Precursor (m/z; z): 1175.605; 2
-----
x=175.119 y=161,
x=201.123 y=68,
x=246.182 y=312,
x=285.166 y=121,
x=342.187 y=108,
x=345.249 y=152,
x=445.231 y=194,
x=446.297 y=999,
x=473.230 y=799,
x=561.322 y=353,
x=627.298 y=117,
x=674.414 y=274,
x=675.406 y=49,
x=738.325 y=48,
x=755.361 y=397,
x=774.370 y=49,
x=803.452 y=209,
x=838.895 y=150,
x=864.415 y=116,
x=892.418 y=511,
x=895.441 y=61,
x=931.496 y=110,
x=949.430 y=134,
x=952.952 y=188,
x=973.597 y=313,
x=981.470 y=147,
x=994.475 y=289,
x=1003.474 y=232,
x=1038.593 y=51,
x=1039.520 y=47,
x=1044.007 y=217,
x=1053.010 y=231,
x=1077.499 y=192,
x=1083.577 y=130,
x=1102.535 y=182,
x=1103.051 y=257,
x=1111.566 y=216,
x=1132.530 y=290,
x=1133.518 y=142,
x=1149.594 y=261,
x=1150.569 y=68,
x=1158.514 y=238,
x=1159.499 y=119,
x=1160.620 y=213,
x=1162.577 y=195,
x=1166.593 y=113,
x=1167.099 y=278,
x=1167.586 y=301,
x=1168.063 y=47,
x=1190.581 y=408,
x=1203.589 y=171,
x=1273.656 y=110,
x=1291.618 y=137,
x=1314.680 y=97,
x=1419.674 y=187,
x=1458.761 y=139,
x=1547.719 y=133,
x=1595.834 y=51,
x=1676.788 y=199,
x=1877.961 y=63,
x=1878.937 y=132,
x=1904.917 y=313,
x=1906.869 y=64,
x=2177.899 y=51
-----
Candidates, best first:
  RGAGMPGQHGQITQQELDTVVK (confidence 0.99)
Elemental formula: C98H164N32O33S; Explained intensity: 70%; Protein: Protein ERGIC-53 (LMAN1, P49257); Position in protein: 373-394; Taxon: Homo sapiens; Neutral mass: 2349.195 Da; Stretches of unproven order: R1-A3, P6-G7
Ion assignments: 246.182 y2; 345.249 y3; 446.297 y4; 561.322 y5; 674.414 y6; 803.452 y7; 931.496 y8; 1160.620 y10; 1458.761 y13; 1595.834 y14; 1877.961 y17; 285.166 b3; 342.187 b4; 473.230 b5; 627.298 b7; 755.361 b8; 892.418 b9; 949.430 b10; 1077.499 b11; 1190.581 b12; 1291.618 b13; 1419.674 b14; 1547.719 b15; 774.370 b15++; 1676.788 b16; 838.895 b16++; 895.441 b17++; 1904.917 b18; 952.952 b18++; 1003.474 b19++; 1053.010 b20++; 1102.535 b21++; 738.325 b8-NH3; 994.475 b19-H2O++; 1044.007 b20-H2O++; 445.231 a5; 1166.593 precursor-H2O++; 1167.099 precursor-NH3++; 201.123 int(TV)

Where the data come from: Species: Homo sapiens. The sample: material: cell line; strain: JHOS4. The enzyme used for digestion was trypsin. The fragments were produced by HCD.